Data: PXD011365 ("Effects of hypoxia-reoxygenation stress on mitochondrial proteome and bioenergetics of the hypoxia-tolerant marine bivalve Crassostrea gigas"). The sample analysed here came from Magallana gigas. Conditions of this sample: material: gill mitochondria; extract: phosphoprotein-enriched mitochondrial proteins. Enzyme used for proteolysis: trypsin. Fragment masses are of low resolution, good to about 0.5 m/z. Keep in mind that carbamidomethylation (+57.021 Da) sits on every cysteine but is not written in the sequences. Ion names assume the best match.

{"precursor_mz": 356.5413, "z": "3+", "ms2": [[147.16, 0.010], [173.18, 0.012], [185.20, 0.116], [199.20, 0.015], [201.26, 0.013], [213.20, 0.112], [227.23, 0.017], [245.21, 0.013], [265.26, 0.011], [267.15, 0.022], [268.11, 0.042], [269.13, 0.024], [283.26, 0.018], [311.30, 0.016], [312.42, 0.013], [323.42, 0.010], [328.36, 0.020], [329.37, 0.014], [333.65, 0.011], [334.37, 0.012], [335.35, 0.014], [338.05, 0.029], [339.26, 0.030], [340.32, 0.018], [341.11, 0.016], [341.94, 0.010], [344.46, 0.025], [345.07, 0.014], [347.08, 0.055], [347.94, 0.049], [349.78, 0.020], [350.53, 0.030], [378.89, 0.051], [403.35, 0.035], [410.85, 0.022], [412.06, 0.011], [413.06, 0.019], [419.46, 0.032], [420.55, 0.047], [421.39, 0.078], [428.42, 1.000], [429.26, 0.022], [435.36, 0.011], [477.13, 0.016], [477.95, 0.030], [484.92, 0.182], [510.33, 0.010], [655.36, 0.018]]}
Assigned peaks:
378.89: y6^2
428.42: y7^2
484.92: y8^2
213.20: b2
185.20: a2
350.53: parent-H2O^3
Putative peptide: VLVTIEHEK (0.99)
Modified residues: none; Elemental formula: C48H82N12O15; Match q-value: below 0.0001